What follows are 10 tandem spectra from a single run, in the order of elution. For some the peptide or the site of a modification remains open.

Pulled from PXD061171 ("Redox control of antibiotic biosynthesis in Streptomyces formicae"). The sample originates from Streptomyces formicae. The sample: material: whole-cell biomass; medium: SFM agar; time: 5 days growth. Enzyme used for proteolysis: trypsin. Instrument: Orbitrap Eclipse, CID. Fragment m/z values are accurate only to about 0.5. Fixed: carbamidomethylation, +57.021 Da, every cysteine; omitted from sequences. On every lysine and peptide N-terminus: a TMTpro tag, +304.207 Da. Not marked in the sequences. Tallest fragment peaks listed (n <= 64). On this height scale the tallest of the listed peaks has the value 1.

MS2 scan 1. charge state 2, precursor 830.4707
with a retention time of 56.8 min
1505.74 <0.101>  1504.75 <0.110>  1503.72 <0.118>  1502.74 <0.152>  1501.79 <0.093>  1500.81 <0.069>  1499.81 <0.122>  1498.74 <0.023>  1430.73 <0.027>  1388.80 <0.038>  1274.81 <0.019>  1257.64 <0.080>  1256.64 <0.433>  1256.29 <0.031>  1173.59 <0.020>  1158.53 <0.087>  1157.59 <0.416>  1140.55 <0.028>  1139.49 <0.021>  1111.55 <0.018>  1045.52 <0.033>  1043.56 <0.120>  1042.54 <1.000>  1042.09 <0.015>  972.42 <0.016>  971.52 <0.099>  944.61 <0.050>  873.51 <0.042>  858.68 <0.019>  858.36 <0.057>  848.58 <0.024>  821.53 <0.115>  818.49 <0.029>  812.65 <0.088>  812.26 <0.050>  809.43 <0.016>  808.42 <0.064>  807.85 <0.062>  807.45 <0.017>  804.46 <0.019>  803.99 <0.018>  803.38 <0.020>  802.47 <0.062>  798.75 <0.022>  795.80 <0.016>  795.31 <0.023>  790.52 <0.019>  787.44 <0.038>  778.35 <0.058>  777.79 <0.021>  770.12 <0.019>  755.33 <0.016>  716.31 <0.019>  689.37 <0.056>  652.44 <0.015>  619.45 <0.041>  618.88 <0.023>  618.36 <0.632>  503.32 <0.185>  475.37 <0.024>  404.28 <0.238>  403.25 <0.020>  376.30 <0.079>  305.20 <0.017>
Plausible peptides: {"VVDAIAATQTNPR": "near certain"}
Source protein: Peptidyl-prolyl cis-trans isomerase (KY5_4089, A0A291QC88); Observed mass: 1658.927 Da
Marked peaks:
| m/z | ion |
|---|---|
| 787.44 | y7 |
| 858.36 | y8 |
| 971.52 | y9 |
| 1042.54 | y10 |
| 1157.59 | y11 |
| 1256.64 | y12 |
| 404.28 | b1 |
| 503.32 | b2 |
| 618.36 | b3 |
| 689.37 | b4 |
| 802.47 | b5 |
| 873.51 | b6 |
| 944.61 | b7 |
| 1045.52 | b8 |
| 1173.59 | b9 |
| 1388.80 | b11 |
| 1139.49 | y11-18 |
| 1140.55 | y11-17 |
| 376.30 | a1 |
| 475.37 | a2 |
| 821.53 | parent-18(2+) |
| 803.38 | b5 iso1 |
| 972.42 | y9 iso1 |
| 1043.56 | y10 iso1 |
| 1158.53 | y11 iso1 |

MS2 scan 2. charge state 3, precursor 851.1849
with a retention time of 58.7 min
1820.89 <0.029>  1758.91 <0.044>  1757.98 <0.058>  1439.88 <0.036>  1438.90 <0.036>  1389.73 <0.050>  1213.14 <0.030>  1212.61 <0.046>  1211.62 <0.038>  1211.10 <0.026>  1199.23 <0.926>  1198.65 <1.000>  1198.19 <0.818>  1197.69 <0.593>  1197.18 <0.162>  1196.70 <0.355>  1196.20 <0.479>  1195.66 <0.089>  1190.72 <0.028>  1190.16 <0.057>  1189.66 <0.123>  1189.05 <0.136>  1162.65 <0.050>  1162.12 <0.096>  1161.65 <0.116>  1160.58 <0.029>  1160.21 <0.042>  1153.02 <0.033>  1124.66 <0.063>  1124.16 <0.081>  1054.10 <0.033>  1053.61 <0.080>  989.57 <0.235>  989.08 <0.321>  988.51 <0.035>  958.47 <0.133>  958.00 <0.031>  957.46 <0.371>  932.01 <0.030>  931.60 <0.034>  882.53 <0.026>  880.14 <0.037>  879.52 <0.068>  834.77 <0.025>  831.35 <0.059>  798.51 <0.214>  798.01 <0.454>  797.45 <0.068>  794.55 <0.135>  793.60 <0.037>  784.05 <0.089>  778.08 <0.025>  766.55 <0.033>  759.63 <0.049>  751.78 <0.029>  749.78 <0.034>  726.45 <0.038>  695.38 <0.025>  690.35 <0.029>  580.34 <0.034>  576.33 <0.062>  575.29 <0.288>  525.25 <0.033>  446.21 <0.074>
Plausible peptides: {"GKPSALKPAVDEAVTR": "near certain"}
Source protein: Acetyl-coenzyme A synthetase (acsA, A0A291QD06); Observed mass: 2550.533 Da
Marked peaks:
| m/z | ion |
|---|---|
| 446.21 | y4 |
| 575.29 | y5 |
| 690.35 | y6 |
| 957.46 | y9 |
| 1389.73 | y10 |
| 695.38 | y10(2+) |
| 751.78 | y11(2+) |
| 1757.98 | y14 |
| 879.52 | y14(2+) |
| 794.55 | b2 |
| 798.01 | b7(2+) |
| 931.60 | b10(2+) |
| 989.08 | b11(2+) |
| 1053.61 | b12(2+) |
| 1189.05 | b15(2+) |
| 766.55 | a2 |
| 576.33 | y5 iso1 |
| 1758.91 | y14 iso1 |

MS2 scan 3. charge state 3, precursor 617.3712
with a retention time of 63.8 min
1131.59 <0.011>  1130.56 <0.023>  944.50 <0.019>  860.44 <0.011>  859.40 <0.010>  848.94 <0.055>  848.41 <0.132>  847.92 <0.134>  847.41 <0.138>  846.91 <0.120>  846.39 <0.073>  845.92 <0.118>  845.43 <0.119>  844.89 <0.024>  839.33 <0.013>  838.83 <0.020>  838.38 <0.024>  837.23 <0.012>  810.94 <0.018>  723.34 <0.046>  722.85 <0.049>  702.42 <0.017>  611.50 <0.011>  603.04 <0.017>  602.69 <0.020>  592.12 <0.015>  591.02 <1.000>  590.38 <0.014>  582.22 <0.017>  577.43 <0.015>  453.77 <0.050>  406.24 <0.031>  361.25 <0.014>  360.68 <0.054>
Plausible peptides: {"TPAQIEADIKR": "very likely"}
Source protein: Cytoplasmic membrane protein FsxA (KY5_3034c, A0A291Q8U8); Observed mass: 1849.092 Da
Marked peaks:
| m/z | ion |
|---|---|
| 360.68 | y3(2+) |
| 453.77 | y5(2+) |
| 722.85 | y10(2+) |
| 406.24 | b1 |
| 944.50 | b6 |
| 1130.56 | b8 |
| 838.38 | b10(2+) |
| 1131.59 | b8 iso1 |

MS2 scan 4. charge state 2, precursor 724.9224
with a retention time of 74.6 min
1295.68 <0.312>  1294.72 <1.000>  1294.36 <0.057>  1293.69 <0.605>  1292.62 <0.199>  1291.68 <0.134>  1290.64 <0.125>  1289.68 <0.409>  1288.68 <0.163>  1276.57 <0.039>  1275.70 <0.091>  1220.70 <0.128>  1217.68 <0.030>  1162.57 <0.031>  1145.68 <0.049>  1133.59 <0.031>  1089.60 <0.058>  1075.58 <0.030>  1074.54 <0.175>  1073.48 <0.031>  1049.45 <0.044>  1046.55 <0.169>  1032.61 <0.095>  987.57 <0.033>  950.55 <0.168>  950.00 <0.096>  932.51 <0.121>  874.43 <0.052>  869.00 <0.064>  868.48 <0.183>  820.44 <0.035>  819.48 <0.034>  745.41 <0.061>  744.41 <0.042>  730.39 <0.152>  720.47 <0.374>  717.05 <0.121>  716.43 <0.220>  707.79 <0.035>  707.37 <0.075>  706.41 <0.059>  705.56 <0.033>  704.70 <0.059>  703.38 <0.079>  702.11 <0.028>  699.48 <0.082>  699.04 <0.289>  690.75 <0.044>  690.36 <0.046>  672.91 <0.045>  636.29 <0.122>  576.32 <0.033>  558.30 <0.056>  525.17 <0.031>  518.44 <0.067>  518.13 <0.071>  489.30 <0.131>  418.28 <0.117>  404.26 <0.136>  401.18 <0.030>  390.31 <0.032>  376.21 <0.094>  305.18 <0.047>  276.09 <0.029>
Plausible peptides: {"ASLENLVTAAR": "very likely"}
Source protein: 5-methyltetrahydropteroyltriglutamate--homocysteine methyltransferase (metE, A0A291QLD3); Observed mass: 1447.830 Da
Marked peaks:
| m/z | ion |
|---|---|
| 418.28 | y4 |
| 744.41 | y7 |
| 1073.48 | y10 |
| 376.21 | b1 |
| 576.32 | b3 |
| 819.48 | b5 |
| 932.51 | b6 |
| 401.18 | y4-17 |
| 558.30 | b3-18 |

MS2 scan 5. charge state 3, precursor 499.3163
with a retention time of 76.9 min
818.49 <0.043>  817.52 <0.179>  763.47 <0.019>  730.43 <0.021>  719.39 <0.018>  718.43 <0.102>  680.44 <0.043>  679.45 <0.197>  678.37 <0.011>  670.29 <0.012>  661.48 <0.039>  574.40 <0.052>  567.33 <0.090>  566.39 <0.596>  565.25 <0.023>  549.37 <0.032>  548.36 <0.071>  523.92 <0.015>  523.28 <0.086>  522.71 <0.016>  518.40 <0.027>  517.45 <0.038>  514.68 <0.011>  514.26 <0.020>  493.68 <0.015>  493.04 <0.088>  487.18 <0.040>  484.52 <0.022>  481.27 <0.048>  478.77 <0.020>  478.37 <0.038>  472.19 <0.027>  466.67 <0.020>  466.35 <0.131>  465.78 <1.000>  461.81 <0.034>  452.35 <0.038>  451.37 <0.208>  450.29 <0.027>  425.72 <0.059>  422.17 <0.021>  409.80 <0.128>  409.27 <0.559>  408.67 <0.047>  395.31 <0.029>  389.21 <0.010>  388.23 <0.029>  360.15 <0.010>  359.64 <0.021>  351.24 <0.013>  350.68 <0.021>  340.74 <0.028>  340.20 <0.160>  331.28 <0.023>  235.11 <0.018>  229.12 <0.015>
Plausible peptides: {"GLVSGVLDK": "near certain"}
Source protein: Enoyl-CoA hydratase / 3-hydroxyacyl-CoA dehydrogenase / 3-hydroxybutyryl-CoA epimerase (KY5_6197c, A0A291QIE8); Observed mass: 1494.927 Da
Marked peaks:
| m/z | ion |
|---|---|
| 451.37 | y1 |
| 566.39 | y2 |
| 679.45 | y3 |
| 340.20 | y3(2+) |
| 461.81 | y6(2+) |
| 574.40 | b3 |
| 718.43 | b5 |
| 817.52 | b6 |
| 409.27 | b6(2+) |
| 465.78 | b7(2+) |
| 523.28 | b8(2+) |
| 548.36 | y2-18 |
| 452.35 | y1 iso1 |
| 567.33 | y2 iso1 |
| 680.44 | y3 iso1 |
| 719.39 | b5 iso1 |

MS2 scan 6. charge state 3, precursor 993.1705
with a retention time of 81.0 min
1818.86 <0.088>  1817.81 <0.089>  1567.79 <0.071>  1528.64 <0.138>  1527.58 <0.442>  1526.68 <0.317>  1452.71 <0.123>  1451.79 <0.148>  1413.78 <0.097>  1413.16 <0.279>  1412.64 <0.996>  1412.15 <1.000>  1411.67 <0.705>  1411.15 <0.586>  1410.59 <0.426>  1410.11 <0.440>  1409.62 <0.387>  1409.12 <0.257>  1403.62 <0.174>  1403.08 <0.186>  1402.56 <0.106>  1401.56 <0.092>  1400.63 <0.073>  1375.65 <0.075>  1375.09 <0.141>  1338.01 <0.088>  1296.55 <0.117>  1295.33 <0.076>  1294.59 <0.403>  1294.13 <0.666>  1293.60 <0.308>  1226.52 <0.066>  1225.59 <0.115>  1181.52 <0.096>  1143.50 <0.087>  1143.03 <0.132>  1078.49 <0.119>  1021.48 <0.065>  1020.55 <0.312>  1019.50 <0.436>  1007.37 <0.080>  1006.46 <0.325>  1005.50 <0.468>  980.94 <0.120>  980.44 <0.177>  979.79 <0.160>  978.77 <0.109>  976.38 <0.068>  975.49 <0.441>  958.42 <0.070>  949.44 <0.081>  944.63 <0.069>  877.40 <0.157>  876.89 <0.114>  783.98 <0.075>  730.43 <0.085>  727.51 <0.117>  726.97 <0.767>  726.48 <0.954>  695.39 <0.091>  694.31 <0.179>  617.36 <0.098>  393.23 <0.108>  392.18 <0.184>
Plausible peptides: {"SPQLCDGYWDKPVETAEAFR": "near certain"}
Source protein: Acetoacetyl-CoA synthetase / Long-chain-fatty-acid--CoA ligase (KY5_7671, A0A291QLW5); Observed mass: 2976.490 Da
Marked peaks:
| m/z | ion |
|---|---|
| 393.23 | y3 |
| 694.31 | y6 |
| 1019.50 | y9 |
| 1451.79 | y10 |
| 726.48 | y10(2+) |
| 783.98 | y11(2+) |
| 877.40 | y12(2+) |
| 958.42 | y13(2+) |
| 1181.52 | y17(2+) |
| 1294.13 | y19(2+) |
| 392.18 | b1 |
| 617.36 | b3 |
| 730.43 | b4 |
| 1005.50 | b6 |
| 1225.59 | b8 |
| 1411.67 | b9 |
| 1526.68 | b10 |
| 980.44 | b11(2+) |
| 1078.49 | b13(2+) |
| 1143.03 | b14(2+) |
| 1402.56 | b19(2+) |
| 949.44 | y13-18(2+) |
| 695.39 | y6 iso1 |
| 1006.46 | b6 iso1 |
| 1020.55 | y9 iso1 |
| 1226.52 | b8 iso1 |
| 1452.71 | y10 iso1 |

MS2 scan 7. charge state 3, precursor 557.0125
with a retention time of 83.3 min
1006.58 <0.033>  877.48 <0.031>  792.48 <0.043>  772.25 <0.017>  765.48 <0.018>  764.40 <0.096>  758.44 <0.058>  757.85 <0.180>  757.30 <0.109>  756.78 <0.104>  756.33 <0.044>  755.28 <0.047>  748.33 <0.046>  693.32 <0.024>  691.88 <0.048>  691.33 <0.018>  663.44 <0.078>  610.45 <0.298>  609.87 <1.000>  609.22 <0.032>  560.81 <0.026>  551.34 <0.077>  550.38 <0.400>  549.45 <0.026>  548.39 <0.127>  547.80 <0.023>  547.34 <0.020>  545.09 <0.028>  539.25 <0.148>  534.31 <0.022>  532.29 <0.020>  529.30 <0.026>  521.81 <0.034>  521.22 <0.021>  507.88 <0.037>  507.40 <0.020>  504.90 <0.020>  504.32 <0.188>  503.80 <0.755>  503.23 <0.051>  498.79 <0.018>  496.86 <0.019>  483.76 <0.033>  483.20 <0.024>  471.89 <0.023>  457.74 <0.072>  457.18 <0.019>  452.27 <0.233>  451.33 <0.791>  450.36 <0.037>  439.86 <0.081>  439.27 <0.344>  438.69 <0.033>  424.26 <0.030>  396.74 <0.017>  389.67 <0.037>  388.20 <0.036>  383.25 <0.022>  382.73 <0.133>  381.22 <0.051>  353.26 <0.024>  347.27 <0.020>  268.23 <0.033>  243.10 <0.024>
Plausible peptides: {"GAM(ox)IAIELVK": "near certain"}
Observed mass: 1668.016 Da
Marked peaks:
| m/z | ion |
|---|---|
| 451.33 | y1 |
| 550.38 | y2 |
| 663.44 | y3 |
| 792.48 | y4 |
| 693.32 | b4 |
| 764.40 | b5 |
| 382.73 | b5(2+) |
| 877.48 | b6 |
| 439.27 | b6(2+) |
| 1006.58 | b7 |
| 503.80 | b7(2+) |
| 609.87 | b9(2+) |
| 452.27 | y1 iso1 |
| 551.34 | y2 iso1 |
| 765.48 | b5 iso1 |

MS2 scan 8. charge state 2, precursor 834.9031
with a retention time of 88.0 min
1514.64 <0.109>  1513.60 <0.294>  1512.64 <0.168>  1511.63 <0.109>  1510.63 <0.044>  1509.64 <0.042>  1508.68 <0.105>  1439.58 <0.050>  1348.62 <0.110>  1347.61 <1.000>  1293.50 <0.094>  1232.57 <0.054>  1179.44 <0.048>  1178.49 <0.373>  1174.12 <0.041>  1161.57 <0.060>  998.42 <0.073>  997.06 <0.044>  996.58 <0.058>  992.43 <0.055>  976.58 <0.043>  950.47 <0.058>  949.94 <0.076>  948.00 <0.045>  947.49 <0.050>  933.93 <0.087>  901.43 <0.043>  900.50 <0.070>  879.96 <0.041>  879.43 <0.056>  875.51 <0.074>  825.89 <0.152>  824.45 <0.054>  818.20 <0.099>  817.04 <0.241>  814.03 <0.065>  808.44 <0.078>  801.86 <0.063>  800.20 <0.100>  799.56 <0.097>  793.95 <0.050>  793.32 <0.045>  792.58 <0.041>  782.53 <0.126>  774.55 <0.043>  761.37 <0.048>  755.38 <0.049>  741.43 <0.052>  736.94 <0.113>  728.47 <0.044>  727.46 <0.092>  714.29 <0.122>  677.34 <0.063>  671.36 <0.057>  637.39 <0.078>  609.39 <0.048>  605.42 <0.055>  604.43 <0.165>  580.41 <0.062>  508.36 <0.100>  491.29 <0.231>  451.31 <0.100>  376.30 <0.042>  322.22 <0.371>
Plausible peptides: {"ADWFSSYADFR": "near certain"}
Source protein: Alpha-N-acetylglucosaminidase (KY5_2214, A0A291Q6K1); Observed mass: 1667.792 Da
Marked peaks:
| m/z | ion |
|---|---|
| 322.22 | y2 |
| 508.36 | y4 |
| 671.36 | y5 |
| 992.43 | y8 |
| 1178.49 | y9 |
| 1293.50 | y10 |
| 376.30 | b1 |
| 491.29 | b2 |
| 677.34 | b3 |
| 824.45 | b4 |
| 998.42 | b6 |
| 1161.57 | b7 |
| 1232.57 | b8 |
| 1347.61 | b9 |
| 825.89 | parent-18(2+) |
| 1179.44 | y9 iso1 |
| 1348.62 | b9 iso1 |

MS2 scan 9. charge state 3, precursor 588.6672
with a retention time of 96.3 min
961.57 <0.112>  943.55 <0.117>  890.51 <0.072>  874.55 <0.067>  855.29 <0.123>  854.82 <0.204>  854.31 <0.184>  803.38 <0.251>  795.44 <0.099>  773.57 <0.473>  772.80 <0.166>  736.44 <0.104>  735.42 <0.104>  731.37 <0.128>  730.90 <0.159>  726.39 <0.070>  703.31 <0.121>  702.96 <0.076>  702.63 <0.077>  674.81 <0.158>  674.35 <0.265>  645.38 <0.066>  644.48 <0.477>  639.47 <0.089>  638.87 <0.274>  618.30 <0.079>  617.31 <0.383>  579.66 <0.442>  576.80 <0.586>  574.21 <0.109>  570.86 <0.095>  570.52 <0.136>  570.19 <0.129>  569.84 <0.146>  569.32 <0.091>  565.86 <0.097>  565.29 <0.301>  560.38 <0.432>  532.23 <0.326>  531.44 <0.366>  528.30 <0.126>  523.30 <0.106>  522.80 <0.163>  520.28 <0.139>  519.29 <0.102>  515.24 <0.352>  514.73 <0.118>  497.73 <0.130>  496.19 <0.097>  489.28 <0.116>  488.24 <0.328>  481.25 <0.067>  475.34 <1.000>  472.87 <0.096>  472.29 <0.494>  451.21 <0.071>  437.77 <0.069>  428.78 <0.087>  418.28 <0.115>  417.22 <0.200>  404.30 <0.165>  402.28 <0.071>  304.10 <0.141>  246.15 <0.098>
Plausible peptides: {"LLLETSWEALER": "toss-up", "LLLETSWEAIER": "toss-up"}
Mass alone cannot separate the I and L versions.
Observed mass: 1762.980 Da
Marked peaks under the best match:
| m/z | ion |
|---|---|
| 304.10 | y2 |
| 417.22 | y3 |
| 488.24 | y4 |
| 617.31 | y5 |
| 803.38 | y6 |
| 402.28 | y6(2+) |
| 890.51 | y7 |
| 496.19 | y8(2+) |
| 531.44 | b2 |
| 644.48 | b3 |
| 773.57 | b4 |
| 874.55 | b5 |
| 961.57 | b6 |
| 481.25 | b6(2+) |
| 638.87 | b8(2+) |
| 730.90 | b10(2+) |
| 795.44 | b11(2+) |
| 943.55 | b6-18 |
| 472.29 | b6-18(2+) |
| 565.29 | b7-18(2+) |
| 674.35 | b9(2+) or y11(2+) |
| 489.28 | y4 iso1 |
| 618.30 | y5 iso1 |
| 645.38 | b3 iso1 |

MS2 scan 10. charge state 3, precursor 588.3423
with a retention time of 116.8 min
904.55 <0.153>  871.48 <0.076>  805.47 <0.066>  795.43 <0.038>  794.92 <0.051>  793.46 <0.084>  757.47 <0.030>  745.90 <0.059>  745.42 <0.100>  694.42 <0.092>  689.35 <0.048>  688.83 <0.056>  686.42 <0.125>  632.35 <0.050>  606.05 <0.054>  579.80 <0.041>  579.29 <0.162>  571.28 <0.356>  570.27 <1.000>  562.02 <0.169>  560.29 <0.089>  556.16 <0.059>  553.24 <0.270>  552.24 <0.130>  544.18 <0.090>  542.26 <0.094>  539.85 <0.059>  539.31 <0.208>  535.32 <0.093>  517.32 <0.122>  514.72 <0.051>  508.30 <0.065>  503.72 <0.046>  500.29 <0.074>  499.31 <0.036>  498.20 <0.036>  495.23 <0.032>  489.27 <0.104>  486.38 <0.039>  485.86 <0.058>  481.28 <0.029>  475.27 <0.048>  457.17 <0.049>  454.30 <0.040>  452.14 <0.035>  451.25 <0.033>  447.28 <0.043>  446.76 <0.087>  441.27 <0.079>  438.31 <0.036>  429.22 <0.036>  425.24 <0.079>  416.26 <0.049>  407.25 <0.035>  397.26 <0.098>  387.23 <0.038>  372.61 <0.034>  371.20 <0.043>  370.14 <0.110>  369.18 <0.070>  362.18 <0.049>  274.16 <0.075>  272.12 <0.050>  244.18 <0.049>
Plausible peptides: {"FGGQVVNAGEILVR": "very likely"}
Source protein: Large ribosomal subunit protein bL27 (rpmA, A0A291Q7G5); Observed mass: 1762.005 Da
Marked peaks:
| m/z | ion |
|---|---|
| 274.16 | y2 |
| 387.23 | y3 |
| 500.29 | y4 |
| 686.42 | y6 |
| 757.47 | y7 |
| 871.48 | y8 |
| 485.86 | y9(2+) |
| 535.32 | y10(2+) |
| 694.42 | b4 |
| 793.46 | b5 |
| 397.26 | b5(2+) |
| 446.76 | b6(2+) |
| 539.31 | b8(2+) |
| 632.35 | b10(2+) |
| 688.83 | b11(2+) |
| 745.42 | b12(2+) |
| 794.92 | b13(2+) |
| 481.28 | a2 |